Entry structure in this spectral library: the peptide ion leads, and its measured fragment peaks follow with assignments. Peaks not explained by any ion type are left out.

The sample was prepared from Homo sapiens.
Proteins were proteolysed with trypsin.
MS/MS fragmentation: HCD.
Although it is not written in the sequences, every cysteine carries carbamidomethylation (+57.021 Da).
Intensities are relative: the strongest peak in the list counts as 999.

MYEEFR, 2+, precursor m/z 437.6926
120.081 46 immonium F
136.076 90 immonium Y
175.120 50 y1
267.117 813 a2
293.114 29 YE internal
295.112 162 b2
322.188 166 y2
372.172 55 y5^2+
429.179 16 p-NH3^2+
451.231 198 y3
562.262 70 y4-H2O
580.274 999 y4
743.338 917 y5
How sure: 99%

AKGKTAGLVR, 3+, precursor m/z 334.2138
175.119 378 y1
200.140 110 b2
235.145 235 b5-NH3^2+
274.188 354 y2
310.535 186 y9^3+
387.272 221 y3
392.246 132 y8-H2O^2+
401.251 365 y8^2+
444.293 756 y4
465.300 308 y9^2+
515.331 639 y5
598.369 199 y6-H2O
616.379 999 y6
801.494 149 y8
How sure: 99%

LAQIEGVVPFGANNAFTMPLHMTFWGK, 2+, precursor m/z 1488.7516
243.134 66 IE internal
286.140 67 EGV internal
313.187 401 b3
390.213 93 y3
399.225 94 IEGV internal
426.273 77 b4
537.286 75 y4
555.316 77 b5
612.336 146 b6
638.333 99 y5
683.412 132 a7
694.381 125 b7-NH3
711.404 463 b7
769.371 103 y6
810.471 234 b8
906.429 120 y7
1084.021 160 y19^2+
1116.568 478 y9
1133.553 76 y20^2+
1247.615 123 y10
1348.656 101 y11
1495.717 95 y12
1566.751 69 y13
1794.846 96 y15
1922.885 118 y17
2150.018 179 y19-NH3
2167.021 999 y19
2266.109 130 y20
2267.102 206 y20 iso1
How sure: 99%

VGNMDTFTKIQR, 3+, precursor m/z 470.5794
120.081 40 immonium F
129.102 134 a2
157.097 110 b2
172.072 88 GN internal
447.265 38 y7^2+
504.779 95 y8^2+
570.297 124 y9^2+
618.808 34 y10-NH3^2+
627.323 284 y10^2+
645.409 87 y5
655.831 999 y11^2+
How sure: 99%

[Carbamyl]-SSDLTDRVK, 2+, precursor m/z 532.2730
74.061 100 immonium T
84.082 500 immonium K-NH3
86.097 988 immonium L/I
103.051 302 a1
129.103 704 y1-H2O
130.087 329 y1-NH3
131.045 560 b1
147.113 318 y1
200.067 187 b2-H2O
315.094 185 b3-H2O
333.104 149 b3
366.221 143 y6^2+
402.282 313 y3
467.254 89 y8^2+
517.310 311 y4
600.343 118 y5-H2O
601.335 96 y5-NH3
618.357 999 y5
731.439 449 y6
846.467 261 y7
933.499 133 y8
How sure: 99%